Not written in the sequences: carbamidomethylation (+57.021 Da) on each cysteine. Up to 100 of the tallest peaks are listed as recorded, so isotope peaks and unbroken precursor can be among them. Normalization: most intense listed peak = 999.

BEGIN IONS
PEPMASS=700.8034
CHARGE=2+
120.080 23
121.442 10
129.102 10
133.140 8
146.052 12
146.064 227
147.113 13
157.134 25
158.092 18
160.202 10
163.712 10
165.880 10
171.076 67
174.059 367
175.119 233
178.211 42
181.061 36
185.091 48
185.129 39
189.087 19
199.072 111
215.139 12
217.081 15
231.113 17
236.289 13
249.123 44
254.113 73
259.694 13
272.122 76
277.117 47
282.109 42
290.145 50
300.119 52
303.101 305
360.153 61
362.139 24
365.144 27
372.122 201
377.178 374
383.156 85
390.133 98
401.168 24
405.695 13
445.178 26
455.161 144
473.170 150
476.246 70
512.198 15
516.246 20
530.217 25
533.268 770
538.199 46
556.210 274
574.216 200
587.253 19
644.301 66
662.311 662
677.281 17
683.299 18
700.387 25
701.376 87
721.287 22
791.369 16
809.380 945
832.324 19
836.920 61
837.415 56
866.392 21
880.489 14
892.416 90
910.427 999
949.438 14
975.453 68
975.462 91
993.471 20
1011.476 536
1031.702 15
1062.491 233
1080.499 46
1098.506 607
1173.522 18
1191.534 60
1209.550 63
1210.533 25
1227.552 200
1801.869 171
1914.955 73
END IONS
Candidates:
- [+42.0106]-MESTTFEGVSDR	99%
Modifications: acetylation on the N-terminus
Elemental formula: C57H89N15O24S
Calculated mass: 1399.5926 Da
Precursor mass error: -0.2 ppm
Matched intensity: 77%
Species: Trichoplusia ni
Measured neutral mass: 1399.592 Da
Explained peaks: y1 (175.119), y2 (290.145), y3 (377.178), y4 (476.246), y5 (533.268), y6 (662.311), y7 (809.380), y8 (910.427), y9 (1011.476), y10 (1098.506), y11 (1227.552), b1 (174.059), b2 (303.101), b3 (390.133), y1-17 (158.092), y3-17 (360.153), y5-17 (516.246), y6-18 (644.301), y7-18 (791.369), y8-18 (892.416), y9-18 (993.471), y10-18 (1080.499), y11-17 (1210.533), b3-18 (372.122), b4-18 (473.170), b5-18 (574.216), b6-18 (721.287), a1 (146.064), a3 (362.139), internal-ST-18 (171.076), internal-ST (189.087), internal-ES-18 (199.072), internal-ES (217.081), internal-TF-18 (231.113), internal-TF (249.123), internal-FE (277.117), imm F (120.080)

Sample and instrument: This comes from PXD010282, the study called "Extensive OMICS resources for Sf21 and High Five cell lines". The study covers Spodoptera frugiperda and Trichoplusia ni. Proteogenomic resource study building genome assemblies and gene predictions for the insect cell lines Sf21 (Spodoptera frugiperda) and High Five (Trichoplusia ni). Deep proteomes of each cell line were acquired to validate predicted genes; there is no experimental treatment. Experimental condition: strain: High Five; material: cells; extract: tryptic peptides, high pH reversed-phase prefractionated; method: MaxQuant Andromeda peak list, HCD FTMS. The sample was digested using trypsin. Charge deconvolution was applied to those fragments whose charge was readable.